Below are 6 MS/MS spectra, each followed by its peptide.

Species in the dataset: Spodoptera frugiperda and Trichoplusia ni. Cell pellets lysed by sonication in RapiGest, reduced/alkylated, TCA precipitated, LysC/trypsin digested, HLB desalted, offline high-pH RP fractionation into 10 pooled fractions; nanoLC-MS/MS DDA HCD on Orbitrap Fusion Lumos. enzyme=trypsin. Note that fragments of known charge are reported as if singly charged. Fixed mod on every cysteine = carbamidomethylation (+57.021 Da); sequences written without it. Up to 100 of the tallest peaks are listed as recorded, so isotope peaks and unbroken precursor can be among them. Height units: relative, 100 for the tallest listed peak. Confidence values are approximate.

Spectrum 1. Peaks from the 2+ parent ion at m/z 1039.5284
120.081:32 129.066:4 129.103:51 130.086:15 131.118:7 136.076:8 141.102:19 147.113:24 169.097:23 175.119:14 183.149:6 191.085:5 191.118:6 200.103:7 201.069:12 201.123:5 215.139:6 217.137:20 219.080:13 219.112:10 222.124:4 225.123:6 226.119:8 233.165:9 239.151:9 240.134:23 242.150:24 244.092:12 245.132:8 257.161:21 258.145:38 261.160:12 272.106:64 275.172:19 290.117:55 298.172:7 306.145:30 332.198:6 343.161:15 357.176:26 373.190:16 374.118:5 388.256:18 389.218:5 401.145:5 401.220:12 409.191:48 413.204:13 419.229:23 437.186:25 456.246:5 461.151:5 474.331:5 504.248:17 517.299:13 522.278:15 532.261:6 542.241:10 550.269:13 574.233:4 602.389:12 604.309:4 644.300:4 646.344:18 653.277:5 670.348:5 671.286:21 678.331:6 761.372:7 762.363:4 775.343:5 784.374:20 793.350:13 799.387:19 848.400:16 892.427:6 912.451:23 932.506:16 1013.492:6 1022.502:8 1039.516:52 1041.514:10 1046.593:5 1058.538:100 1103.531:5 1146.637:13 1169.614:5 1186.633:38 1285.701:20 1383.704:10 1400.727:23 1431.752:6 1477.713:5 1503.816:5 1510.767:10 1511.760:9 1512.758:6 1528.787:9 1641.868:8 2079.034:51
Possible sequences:
- MSAFLQDVKPLSDEELQK: 99%
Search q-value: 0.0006
Explained peaks: Imm-F (120.081), y1-18 (129.103), y1-17 (130.086), y1 (147.113), a2 (191.085), internal-AF-28 (191.118), b2-18 (201.069), internal-LS (201.123), b2 (219.080), internal-AF (219.112), internal-FL-28 (233.165), internal-LQ (242.150), internal-QD (244.092), y2-18 (257.161), y2-17 (258.145), internal-FL (261.160), b3-18 (272.106), y2 (275.172), b3 (290.117), internal-SAF (306.145), internal-AFL (332.198), internal-QDV (343.161), internal-LQD (357.176), internal-DEE (374.118), y3 (388.256), internal-FLQ (389.218), a4 (409.191), internal-PLSD (413.204), internal-SAFL (419.229), b4 (437.186), internal-LQDV (456.246), internal-SDEE (461.151), internal-FLQD (504.248), y4 (517.299), a5 (522.278), b5-18 (532.261), b5 (550.269), y5 (646.344), internal-PLSDEE (671.286), b6 (678.331), y6 (761.372), b7-18 (775.343), b7 (793.350), y7 (848.400), b8 (892.427), y9-17 (1041.514), y9 (1058.538), y10-17 (1169.614), y10 (1186.633), y11 (1285.701), y12-17 (1383.704), y12 (1400.727), y13-18 (1510.767), y13-18 iso1 (1511.760), y13-18 iso2 (1512.758), y13 (1528.787), y14 (1641.868)

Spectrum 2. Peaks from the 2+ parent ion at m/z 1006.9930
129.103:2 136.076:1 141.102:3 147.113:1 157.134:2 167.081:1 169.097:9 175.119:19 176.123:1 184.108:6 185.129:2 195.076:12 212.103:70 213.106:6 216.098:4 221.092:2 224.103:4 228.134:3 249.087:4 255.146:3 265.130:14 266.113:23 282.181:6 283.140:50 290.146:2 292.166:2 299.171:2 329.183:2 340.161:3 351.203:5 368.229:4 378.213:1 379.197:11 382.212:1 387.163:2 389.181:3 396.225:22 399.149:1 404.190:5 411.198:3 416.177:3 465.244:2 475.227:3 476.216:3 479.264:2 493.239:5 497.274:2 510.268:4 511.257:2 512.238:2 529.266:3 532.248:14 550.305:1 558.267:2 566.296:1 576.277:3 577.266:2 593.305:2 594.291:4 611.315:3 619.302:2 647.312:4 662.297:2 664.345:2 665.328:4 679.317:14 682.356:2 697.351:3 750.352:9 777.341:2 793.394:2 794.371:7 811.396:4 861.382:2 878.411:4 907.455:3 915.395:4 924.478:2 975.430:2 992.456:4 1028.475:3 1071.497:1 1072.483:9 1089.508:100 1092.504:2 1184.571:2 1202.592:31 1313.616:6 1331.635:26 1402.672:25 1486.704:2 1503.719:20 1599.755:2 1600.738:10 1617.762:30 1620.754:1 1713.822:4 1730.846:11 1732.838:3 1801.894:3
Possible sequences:
- NPALNTAELPNQAFGANDR: 99%
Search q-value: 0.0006 | Taxon: Spodoptera frugiperda
Explained peaks: internal-PA-28 (141.102), internal-AL-28 (157.134), internal-PA (169.097), y1 (175.119), y1 iso1 (176.123), a2 (184.108), internal-AL (185.129), b2-17 (195.076), b2 (212.103), b2 iso1 (213.106), internal-NT (216.098), internal-LN (228.134), a3 (255.146), b3-18 (265.130), b3-17 (266.113), internal-PAL (282.181), b3 (283.140), y2 (290.146), internal-ALN (299.171), internal-LNT (329.183), internal-PNQ (340.161), a4 (368.229), b4-18 (378.213), b4-17 (379.197), y3-17 (387.163), b4 (396.225), y3 (404.190), internal-PNQA (411.198), internal-NTAE (416.177), y4 (475.227), b5-17 (493.239), internal-PALNT (497.274), b5 (510.268), y5 (532.248), internal-PNQAF (558.267), b6-18 (593.305), b6-17 (594.291), b6 (611.315), y6-17 (662.297), b7-18 (664.345), b7-17 (665.328), y6 (679.317), b7 (682.356), y7 (750.352), b8-17 (794.371), b8 (811.396), y8-17 (861.382), y8 (878.411), b9-17 (907.455), b9 (924.478), y9-17 (975.430), y9 (992.456), y10-18 (1071.497), y10-17 (1072.483), y10 (1089.508), y11 (1202.592), y12-18 (1313.616), y12 (1331.635), y13 (1402.672), y14-17 (1486.704), y14 (1503.719), y15-18 (1599.755), y15-17 (1600.738), y15 (1617.762), y16-17 (1713.822), y16 (1730.846), y17 (1801.894)

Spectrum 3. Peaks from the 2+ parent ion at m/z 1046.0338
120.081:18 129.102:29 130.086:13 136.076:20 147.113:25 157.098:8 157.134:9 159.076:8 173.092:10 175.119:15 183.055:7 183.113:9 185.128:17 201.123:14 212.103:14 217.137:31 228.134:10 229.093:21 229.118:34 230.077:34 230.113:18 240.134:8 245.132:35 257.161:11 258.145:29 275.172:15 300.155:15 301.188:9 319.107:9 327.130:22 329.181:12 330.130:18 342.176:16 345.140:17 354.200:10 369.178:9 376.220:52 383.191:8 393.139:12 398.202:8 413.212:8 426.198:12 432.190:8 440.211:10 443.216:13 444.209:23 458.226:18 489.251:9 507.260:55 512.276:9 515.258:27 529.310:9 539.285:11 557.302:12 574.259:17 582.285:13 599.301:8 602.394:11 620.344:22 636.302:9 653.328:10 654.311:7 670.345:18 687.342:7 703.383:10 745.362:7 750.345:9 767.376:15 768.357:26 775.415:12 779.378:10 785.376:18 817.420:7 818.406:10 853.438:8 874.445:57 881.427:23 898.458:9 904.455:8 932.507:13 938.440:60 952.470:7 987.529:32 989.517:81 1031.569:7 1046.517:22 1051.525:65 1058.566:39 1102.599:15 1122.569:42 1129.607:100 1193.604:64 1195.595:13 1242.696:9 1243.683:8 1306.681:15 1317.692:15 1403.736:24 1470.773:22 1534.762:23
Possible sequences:
- LDATGVNNIAALGNM(+15.99)IMTQK: 99%
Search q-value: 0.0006
Explained peaks: y1-18 (129.102), y1-17 (130.086), y1 (147.113), a2 (201.123), internal-ATG-18 (212.103), b2 (229.118), internal-ATG (230.113), y2-18 (257.161), y2-17 (258.145), y2 (275.172), b3 (300.155), internal-GNM(+15.99) (319.107), internal-ATGV (329.181), internal-NNI (342.176), internal-DATG (345.140), y3 (376.220), b4-18 (383.191), internal-NNIA (413.212), internal-LGNM(+15.99) (432.190), b5-18 (440.211), b5 (458.226), y4-18 (489.251), y4 (507.260), b6-18 (539.285), b6 (557.302), y5 (620.344), b7-18 (653.328), b7-17 (654.311), y6-64 (703.383), y6-17 (750.345), y6 (767.376), b8-17 (768.357), b8 (785.376), y15^2 (817.420), y8-64 (874.445), y7 (881.427), b9 (898.458), y8 (938.440), b10-17 (952.470), y9-64 (987.529), y9 (1051.525), y10-64 (1058.566), y10 (1122.569), y11-64 (1129.607), y11 (1193.604), y12 (1306.681), y14-64 (1470.773), y14 (1534.762)

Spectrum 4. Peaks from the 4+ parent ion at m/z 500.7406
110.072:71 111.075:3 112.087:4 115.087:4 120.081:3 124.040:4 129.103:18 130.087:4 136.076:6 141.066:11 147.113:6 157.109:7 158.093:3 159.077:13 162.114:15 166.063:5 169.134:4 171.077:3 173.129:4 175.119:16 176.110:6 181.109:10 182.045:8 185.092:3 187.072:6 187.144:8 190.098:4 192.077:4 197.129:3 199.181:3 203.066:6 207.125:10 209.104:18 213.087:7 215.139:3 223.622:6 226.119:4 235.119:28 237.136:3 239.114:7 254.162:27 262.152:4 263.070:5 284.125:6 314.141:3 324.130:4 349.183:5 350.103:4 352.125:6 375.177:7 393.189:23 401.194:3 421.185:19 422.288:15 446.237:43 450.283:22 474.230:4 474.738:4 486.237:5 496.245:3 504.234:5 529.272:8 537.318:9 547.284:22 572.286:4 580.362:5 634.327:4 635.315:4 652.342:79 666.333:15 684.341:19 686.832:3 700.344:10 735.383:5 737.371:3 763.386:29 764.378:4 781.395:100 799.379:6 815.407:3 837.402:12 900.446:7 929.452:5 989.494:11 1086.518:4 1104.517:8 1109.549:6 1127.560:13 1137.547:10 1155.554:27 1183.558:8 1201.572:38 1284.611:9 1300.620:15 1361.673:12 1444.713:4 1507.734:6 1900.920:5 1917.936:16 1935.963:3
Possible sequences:
- RPPVSDM(+15.99)PDAHPHTPSSR: 99%
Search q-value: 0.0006 | Taxon: Spodoptera frugiperda
Explained peaks: Imm-H (110.072), Imm-H iso1 (111.075), Imm-R-17 (112.087), y1-18 (157.109), y1-17 (158.093), internal-DA-28 (159.077), internal-PV-28 (169.134), y1 (175.119), b3^2 (176.110), internal-AH-28 (181.109), internal-PS (185.092), internal-DA (187.072), internal-PV (197.129), internal-SD (203.066), internal-HP-28 (207.125), internal-AH (209.104), internal-PD (213.087), y4^2 (223.622), internal-HP (235.119), b2-17 (237.136), internal-HT (239.114), b2 (254.162), y2 (262.152), internal-DM(+15.99) (263.070), internal-PDA (284.125), internal-DAH (324.130), y3 (349.183), internal-SDM(+15.99) (350.103), y11^3 (401.194), internal-PDAH (421.185), a4 (422.288), y4 (446.237), b4 (450.283), internal-PPVSD (496.245), y5-18 (529.272), b5 (537.318), y5 (547.284), b6-18 (634.327), b6-17 (635.315), b6 (652.342), y6-18 (666.333), y6 (684.341), b7-64 (735.383), y7-18 (763.386), y7 (781.395), b7 (799.379), y8-18 (900.446), y9 (989.494), y10-18 (1086.518), y10 (1104.517), b11-64 (1155.554), y11-18 (1183.558), y11 (1201.572), y12-64 (1284.611)

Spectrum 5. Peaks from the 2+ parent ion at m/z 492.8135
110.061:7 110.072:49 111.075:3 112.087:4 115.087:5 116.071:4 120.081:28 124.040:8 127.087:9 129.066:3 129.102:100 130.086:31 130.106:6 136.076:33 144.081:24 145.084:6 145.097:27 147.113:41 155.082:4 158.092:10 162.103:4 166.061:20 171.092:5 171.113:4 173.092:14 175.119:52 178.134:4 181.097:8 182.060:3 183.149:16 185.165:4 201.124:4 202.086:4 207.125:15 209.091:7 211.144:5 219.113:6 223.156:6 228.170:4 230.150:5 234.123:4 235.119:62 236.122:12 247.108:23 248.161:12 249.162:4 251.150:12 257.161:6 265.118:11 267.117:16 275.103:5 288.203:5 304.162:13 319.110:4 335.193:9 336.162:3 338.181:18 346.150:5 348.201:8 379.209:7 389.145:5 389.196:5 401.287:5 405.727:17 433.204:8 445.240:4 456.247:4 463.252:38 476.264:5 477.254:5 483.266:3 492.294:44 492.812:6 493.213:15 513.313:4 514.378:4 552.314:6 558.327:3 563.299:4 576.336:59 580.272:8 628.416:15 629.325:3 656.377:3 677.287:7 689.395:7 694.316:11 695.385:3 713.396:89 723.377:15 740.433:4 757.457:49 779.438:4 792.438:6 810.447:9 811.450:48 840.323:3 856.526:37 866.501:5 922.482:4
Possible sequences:
- KVENLILR: 90%
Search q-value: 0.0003
Explained peaks: Imm-R-17 (112.087), y1-17 (158.092), y1 (175.119), b2-17 (211.144), b2 (228.170), y2 (288.203), y3 (401.287), p^2 (492.812), y5 (628.416), y6-17 (740.433), y6 (757.457), y7 (856.526)

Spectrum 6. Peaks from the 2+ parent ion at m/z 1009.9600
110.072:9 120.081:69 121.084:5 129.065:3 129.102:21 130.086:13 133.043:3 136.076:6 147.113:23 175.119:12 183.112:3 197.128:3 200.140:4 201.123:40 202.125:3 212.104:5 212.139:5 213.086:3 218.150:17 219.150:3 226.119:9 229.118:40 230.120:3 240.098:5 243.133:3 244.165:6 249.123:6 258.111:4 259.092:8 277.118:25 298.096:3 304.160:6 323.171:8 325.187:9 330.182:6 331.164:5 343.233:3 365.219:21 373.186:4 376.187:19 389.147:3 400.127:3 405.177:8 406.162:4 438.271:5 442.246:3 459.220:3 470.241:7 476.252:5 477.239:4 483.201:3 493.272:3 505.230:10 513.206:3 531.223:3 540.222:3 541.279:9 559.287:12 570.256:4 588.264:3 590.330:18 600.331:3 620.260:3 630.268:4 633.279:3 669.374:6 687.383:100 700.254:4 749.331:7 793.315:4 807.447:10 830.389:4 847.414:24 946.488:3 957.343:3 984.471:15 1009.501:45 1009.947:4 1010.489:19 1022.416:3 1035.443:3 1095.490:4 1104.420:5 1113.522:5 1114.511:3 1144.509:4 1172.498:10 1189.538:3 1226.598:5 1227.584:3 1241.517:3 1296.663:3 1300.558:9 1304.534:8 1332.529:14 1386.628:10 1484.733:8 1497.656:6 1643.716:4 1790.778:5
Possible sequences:
- DLFEQCLEHCPPQFAK: 99%
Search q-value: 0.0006 | Taxon: Spodoptera frugiperda
Explained peaks: Imm-H (110.072), Imm-F (120.081), Imm-F iso1 (121.084), y1-18 (129.102), y1-17 (130.086), Imm-C(cam) (133.043), y1 (147.113), y2-18 (200.140), a2 (201.123), a2 iso1 (202.125), y2 (218.150), internal-PQ (226.119), b2 (229.118), b2 iso1 (230.120), internal-EQ-18 (240.098), internal-LE (243.133), internal-FE-28 (249.123), internal-EQ (258.111), internal-FE (277.118), internal-HC (298.096), internal-PPQ (323.171), y3 (365.219), internal-PQF (373.186), b3 (376.187), internal-FEQ (405.177), internal-PPQF (470.241), y4-17 (476.252), internal-CPPQ (483.201), y4 (493.272), b4 (505.230), internal-EQCL (531.223), internal-CLEH (540.222), internal-PPQFA (541.279), y5 (590.330), y6 (687.383), y12-17^2 (749.331), b6 (793.315), y7-17 (830.389), y7 (847.414), y8 (984.471), b8 (1035.443), y9 (1113.522), a9 (1144.509), b9 (1172.498), y10 (1226.598), a10 (1304.534), b10 (1332.529), y11 (1386.628), y12-17 (1497.656), y13 (1643.716)